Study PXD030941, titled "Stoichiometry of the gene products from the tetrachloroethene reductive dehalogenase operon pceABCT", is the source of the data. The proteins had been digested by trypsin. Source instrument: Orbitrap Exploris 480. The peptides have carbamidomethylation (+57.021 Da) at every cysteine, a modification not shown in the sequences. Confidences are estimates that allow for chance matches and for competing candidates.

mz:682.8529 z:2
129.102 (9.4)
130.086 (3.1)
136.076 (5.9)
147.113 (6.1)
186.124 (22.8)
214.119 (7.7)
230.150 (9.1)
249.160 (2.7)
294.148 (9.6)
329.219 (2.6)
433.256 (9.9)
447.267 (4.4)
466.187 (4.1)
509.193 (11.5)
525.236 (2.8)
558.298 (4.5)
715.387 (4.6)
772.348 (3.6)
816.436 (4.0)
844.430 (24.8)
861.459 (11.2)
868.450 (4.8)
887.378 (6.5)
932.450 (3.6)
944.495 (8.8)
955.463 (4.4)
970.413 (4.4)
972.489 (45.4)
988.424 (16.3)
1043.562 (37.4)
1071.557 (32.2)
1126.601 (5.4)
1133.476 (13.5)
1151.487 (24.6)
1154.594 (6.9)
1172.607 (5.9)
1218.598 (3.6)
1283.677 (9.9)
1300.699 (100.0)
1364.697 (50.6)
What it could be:
#1 LYRPANEQVM(ox)K, probability 99%
PTMs: oxidation on M10 | Formula: C59H97N17O18S | Monoisotopic mass: 1363.6918 Da | Cleavages seen: 6 of 10 | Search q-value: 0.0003 | Measured neutral mass: 1363.691 Da | Residues the ladder does not order: L1-R3, P4-N6
Assigned peaks: 129.102 y1-H2O | 130.086 y1-NH3 | 136.076 imm. Y | 147.113 y1 | 230.150 y2-CH4SO | 249.160 a2 | 294.148 y2 | 329.219 y3-CH4SO | 433.256 b3 | 715.387 b6 | 816.436 a7 | 844.430 b7 | 868.450 y8-CH4SO | 932.450 y8 | 944.495 a8 | 955.463 b8-NH3 | 972.489 b8 | 1043.562 a9 | 1071.557 b9 | 1154.594 b10-CH4SO | 1218.598 b10 | 1364.697 parent